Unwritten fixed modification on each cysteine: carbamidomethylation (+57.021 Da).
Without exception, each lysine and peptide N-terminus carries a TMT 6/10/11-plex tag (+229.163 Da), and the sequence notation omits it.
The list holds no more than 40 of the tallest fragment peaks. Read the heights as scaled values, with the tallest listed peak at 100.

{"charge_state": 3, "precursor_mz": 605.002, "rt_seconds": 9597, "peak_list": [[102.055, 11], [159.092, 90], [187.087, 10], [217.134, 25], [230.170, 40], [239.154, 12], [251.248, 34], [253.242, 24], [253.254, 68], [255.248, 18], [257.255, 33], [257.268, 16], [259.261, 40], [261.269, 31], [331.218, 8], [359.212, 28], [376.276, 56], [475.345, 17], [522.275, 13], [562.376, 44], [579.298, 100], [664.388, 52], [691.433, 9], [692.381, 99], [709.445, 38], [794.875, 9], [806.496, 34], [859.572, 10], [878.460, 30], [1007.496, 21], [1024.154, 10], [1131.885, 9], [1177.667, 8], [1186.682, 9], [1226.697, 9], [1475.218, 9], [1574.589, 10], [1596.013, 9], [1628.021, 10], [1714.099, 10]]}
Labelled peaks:
376.276	y1 +K
475.345	y2 +V
562.376	y3 +S
709.445	y4 +F
806.496	y5 +P
359.212	b1 +E
522.275	b2 +Y
579.298	b3 +G
692.381	b4 +I
878.460	b5 +W
1007.496	b6 +E
691.433	y4-H2O
331.218	a1
664.388	a4
102.055	imm. E
159.092	imm. W
230.170	whole tag
Proposed sequence: EYGIWEPFSVK
ID confidence: 99%
PTMs: only the fixed ones; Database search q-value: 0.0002; Source protein: T-complex protein 1 subunit gamma (MGAL_10B045518, A0A8B6E7D7); Location: 482-492; Organism: Mytilus galloprovincialis

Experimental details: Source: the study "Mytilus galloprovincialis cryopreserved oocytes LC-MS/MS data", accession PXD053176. This sample is of Mytilus galloprovincialis origin. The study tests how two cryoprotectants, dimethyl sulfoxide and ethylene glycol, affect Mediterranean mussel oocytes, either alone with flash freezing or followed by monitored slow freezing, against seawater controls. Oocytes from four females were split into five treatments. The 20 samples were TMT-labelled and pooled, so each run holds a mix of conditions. Sample conditions: material: oocytes; multiplexed conditions: seawater control, DMSO 1.5 M, ethylene glycol 1.5 M, each cryoprotectant with flash freezing or monitored slow freezing; fraction: 5. Protease used: trypsin. Mass spectrometer: LTQ Orbitrap Elite.